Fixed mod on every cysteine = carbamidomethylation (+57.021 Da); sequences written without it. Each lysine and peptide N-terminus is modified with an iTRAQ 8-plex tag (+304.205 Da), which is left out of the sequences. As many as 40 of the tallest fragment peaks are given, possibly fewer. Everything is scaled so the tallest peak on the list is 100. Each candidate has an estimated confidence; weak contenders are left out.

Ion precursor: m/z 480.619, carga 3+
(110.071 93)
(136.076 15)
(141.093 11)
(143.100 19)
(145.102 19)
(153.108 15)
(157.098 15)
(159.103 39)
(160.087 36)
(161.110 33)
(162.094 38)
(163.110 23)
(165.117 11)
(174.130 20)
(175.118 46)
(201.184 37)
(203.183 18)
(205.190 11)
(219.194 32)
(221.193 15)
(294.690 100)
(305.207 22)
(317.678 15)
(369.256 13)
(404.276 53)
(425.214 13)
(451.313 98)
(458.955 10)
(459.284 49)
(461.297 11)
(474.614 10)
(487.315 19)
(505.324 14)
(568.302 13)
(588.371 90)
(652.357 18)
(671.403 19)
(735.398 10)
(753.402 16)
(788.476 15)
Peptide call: VTM[Oxidation]TVHK [0.99]
Mods: oxidation on M3; Formula: C49[13C]14H110N16[15N]2O17S; Intensity explained: 53%; Cleavages seen: 6 of 6; Observed mass: 1438.835 Da; Order not fixed by the main ion series: none
Peak assignments: [(451.31, "y(1)"), (588.37, "y(2)"), (294.69, "y(2)++"), (404.28, "b(1)"), (505.32, "b(2)"), (652.36, "b(3)"), (753.40, "b(4)"), (487.32, "b(2)-H2O"), (735.40, "b(4)-H2O"), (788.48, "b(5)-CH4SO"), (459.28, "prec-CH4SO+++"), (474.61, "prec-H2O+++"), (110.07, "imm H"), (305.21, "tag ion")]

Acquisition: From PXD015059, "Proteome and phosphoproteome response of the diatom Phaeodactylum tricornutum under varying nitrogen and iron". The specimen is from Phaeodactylum tricornutum. Recorded for this sample: material: cells; fraction: fraction 2. The instrument in this experiment was LTQ Orbitrap Velos.